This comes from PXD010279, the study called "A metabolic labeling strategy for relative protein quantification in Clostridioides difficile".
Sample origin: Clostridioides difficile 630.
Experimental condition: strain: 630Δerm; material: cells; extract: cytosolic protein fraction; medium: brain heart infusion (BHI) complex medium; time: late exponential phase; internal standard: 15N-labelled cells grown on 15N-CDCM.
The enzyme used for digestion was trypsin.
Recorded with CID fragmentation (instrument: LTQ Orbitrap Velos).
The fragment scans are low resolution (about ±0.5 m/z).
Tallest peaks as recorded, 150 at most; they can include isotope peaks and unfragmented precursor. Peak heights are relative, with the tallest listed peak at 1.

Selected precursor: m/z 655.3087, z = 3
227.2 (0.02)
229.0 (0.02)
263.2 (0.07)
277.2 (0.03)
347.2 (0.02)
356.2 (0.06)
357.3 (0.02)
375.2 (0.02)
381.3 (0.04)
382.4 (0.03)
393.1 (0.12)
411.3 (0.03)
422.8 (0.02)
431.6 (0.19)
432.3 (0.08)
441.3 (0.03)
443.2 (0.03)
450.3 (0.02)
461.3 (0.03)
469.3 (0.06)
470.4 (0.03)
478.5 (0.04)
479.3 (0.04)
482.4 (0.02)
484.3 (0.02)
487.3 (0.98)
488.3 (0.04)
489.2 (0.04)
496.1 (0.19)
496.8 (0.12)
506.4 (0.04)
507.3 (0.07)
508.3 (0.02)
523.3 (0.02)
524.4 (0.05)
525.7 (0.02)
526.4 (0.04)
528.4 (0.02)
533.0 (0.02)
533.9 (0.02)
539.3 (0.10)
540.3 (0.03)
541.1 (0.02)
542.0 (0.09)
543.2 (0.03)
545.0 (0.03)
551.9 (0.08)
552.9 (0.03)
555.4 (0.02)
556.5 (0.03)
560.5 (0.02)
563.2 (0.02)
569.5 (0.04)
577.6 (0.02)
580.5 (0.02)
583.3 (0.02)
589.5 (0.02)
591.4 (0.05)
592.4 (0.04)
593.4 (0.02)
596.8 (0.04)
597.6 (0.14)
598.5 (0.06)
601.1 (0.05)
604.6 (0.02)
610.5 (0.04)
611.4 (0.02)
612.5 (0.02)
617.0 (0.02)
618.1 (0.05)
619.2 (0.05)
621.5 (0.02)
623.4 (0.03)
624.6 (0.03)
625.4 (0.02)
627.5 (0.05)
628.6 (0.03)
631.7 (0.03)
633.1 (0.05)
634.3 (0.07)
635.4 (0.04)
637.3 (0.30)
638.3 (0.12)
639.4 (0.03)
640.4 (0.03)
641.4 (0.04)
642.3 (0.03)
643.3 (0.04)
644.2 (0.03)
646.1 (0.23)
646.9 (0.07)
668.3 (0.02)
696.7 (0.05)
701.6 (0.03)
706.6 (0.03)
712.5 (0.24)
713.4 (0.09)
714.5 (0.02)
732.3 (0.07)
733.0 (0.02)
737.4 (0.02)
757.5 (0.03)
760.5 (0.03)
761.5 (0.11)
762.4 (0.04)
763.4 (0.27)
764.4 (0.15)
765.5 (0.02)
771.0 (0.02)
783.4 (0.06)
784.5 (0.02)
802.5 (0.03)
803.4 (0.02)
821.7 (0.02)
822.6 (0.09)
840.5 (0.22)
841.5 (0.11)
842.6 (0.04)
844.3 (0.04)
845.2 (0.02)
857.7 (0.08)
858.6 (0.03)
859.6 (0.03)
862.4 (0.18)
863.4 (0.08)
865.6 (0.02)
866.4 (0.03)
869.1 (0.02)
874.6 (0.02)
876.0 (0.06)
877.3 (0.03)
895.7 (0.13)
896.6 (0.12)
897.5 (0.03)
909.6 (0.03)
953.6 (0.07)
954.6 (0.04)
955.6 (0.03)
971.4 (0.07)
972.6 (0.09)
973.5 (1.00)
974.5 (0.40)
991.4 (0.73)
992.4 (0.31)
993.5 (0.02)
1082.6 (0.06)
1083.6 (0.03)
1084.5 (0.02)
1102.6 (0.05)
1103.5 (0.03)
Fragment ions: 761.5 = y7 | 973.5 = y9 | 1102.6 = y10 | 551.9 = y10 2+ | 634.3 = b5 | 763.4 = b6 | 862.4 = b7 | 431.6 = b7 2+ | 991.4 = b8 | 496.1 = b8 2+ | 822.6 = b14 2+ | 487.3 = y9 2+ or b4 | 762.4 = y7 iso1 | 764.4 = b6 iso1 | 974.5 = y9 iso1 | 992.4 = b8 iso1 | 1103.5 = y10 iso1
What it could be: {"HTTFFEVEPDPTLECAK": "99%"}
Species: Clostridioides difficile; Precursor neutral mass: 1962.904 Da; Order not shown by the fragments: H1-F5, P9-D10, P11-E14, C15-K17